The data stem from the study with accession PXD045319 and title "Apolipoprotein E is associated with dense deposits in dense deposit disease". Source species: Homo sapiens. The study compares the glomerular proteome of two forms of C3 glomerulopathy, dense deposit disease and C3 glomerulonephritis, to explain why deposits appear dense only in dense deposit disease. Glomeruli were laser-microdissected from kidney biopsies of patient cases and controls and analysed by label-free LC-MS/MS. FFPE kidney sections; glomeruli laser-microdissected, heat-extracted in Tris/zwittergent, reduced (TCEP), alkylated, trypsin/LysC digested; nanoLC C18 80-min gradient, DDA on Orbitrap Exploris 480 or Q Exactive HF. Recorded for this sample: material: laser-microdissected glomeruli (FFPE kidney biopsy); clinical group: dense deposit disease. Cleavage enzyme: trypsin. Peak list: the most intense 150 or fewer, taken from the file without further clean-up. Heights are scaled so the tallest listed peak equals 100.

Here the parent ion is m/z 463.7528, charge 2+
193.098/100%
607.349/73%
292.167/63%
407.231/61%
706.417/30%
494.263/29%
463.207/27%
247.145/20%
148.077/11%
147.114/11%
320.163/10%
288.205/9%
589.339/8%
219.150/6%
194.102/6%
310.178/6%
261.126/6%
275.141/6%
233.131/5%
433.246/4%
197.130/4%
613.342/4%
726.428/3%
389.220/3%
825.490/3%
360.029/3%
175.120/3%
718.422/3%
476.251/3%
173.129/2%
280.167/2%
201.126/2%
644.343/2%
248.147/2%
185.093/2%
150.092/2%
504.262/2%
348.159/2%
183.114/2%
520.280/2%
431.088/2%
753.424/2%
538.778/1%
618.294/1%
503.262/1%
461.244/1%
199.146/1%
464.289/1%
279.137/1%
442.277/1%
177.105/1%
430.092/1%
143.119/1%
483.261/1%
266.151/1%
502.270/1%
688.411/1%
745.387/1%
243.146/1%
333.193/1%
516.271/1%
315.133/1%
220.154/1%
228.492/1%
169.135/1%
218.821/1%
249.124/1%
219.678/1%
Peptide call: [+57.0215]-YVLSPYK
Certainty: probable
Formula: C45H67N9O12
Calculated monoisotopic mass: 925.4909 Da
Explained intensity: 76%
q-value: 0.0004
Protein match: Complement C5 (C5, P01031)
Location: 347-353
Protein's organism: Homo sapiens
Neutral mass: 925.491 Da
Fragment matches: y_1 (147.114), y_2 (310.178), y_3 (407.231), y_4 (494.263), y_5 (607.349), y_6 (706.417), b_2 (320.163), b_3 (433.246), b_4 (520.280), y_3-H2O (389.220), y_4-H2O (476.251), y_5-H2O (589.339), y_6-H2O (688.411), b_4-H2O (502.270), a_1 (193.098), a_2 (292.167), internal-LS-CO (173.129), internal-LS-H2O (183.114), internal-SP (185.093), internal-LS (201.126), internal-PY-CO (233.131), internal-PY (261.126), internal-SPY (348.159), internal-LSPY (461.244), a_1 M+1 (194.102)